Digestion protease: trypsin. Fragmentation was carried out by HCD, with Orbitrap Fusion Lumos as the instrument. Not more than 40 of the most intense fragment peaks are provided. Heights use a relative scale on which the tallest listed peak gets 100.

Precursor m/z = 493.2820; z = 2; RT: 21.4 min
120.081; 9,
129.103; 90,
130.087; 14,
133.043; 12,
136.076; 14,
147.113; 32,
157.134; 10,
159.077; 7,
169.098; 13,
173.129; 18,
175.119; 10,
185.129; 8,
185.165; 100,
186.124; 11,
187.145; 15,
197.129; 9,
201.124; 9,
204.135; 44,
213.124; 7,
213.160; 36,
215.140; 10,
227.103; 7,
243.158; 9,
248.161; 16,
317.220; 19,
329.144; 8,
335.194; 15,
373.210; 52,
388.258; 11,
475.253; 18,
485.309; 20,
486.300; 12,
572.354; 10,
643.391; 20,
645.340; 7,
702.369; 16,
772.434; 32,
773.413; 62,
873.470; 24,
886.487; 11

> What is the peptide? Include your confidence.
VLASELPEK (confidence 99%)

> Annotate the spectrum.
ion	m/z
y1-H2O	129.103
y1-NH3	130.087
y1	147.113
a2	185.165
b2	213.160
y3	373.210
y6	702.369
y7	773.413
y8	886.487
Further peaks fit a co-eluting peptide: VIKDENGNVKLDC[+57.0215]PAIGK/4 at m/z 493.27, with y2 204.135, y3 317.220, y4 388.258, y5 485.309, y6 645.340